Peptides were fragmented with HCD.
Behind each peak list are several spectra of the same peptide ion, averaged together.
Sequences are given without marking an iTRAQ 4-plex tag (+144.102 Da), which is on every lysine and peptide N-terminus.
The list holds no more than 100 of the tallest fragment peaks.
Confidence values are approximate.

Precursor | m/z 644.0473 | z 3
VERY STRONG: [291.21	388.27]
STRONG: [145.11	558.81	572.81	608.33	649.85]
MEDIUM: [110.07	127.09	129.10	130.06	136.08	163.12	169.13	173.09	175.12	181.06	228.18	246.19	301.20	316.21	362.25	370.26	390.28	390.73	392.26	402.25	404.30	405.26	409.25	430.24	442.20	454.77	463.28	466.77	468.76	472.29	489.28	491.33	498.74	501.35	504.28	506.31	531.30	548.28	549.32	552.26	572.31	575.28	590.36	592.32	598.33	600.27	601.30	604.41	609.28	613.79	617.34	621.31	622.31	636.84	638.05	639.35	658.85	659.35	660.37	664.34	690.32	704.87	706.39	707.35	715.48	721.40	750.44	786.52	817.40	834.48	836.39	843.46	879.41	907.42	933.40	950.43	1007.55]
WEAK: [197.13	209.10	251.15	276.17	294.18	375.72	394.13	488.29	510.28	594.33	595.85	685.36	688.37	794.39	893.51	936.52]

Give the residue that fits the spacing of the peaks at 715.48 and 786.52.
They sit 71.04 apart, and that matches alanine (A) (residue mass 71.04).

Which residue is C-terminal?
Residue: lysine (K).

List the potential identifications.
#1 FGKEWAHATIIPK (99%)

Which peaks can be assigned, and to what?
ion	m/z
imm H	110.07
tag ion	145.11
y1+	291.21
y2-H2O+	370.26
b4++	375.72
y2+	388.27
b5++	468.76
y3+	501.35
b6++	504.28
b7++	572.81
b8++	608.33
precursor-H2O+++	638.05
b9-H2O++	649.85
b9++	658.85
int(KEWA)	659.35
b10-H2O++	706.39
y5+	715.48
b4+	750.44
y6+	786.52
b5+	936.52
b6+	1007.55

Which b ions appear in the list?
b4, b5, b6, b7, b8 and b9.